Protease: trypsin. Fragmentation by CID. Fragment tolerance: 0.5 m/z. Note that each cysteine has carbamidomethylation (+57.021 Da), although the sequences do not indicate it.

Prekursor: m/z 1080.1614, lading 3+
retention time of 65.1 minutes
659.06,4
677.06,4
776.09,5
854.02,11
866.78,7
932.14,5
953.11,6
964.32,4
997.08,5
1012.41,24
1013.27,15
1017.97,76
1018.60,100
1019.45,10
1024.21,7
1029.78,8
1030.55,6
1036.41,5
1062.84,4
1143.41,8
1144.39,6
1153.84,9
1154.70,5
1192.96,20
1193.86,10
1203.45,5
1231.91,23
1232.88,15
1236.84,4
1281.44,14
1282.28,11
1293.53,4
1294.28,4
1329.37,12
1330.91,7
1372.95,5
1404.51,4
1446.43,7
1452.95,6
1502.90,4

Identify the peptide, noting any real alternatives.
DAPM[+15.9949]FVVGVNEHEYKPDLDIVSNASCTTN
Confidence: 0.99
Could also be: none

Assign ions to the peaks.
1012.41	y27-H2O+++
1017.97	y27+++
1029.78	b18++
1143.41	b20++
1153.84	y20++
1192.96	b21++
1203.45	y21++
1231.91	y22++
1236.84	b22++
1281.44	y23++
1293.53	b23++
1329.37	b24++
1372.95	b25++
1452.95	b26++

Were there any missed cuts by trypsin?
No site was missed.

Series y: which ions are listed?
y20, y21, y22, y23 and y27.

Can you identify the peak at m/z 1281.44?
The signal at m/z 1281.44 corresponds to y23++, namely the last 23 residues (VGVNEHEYKPDLDIVSNASCTTN), charge 2+.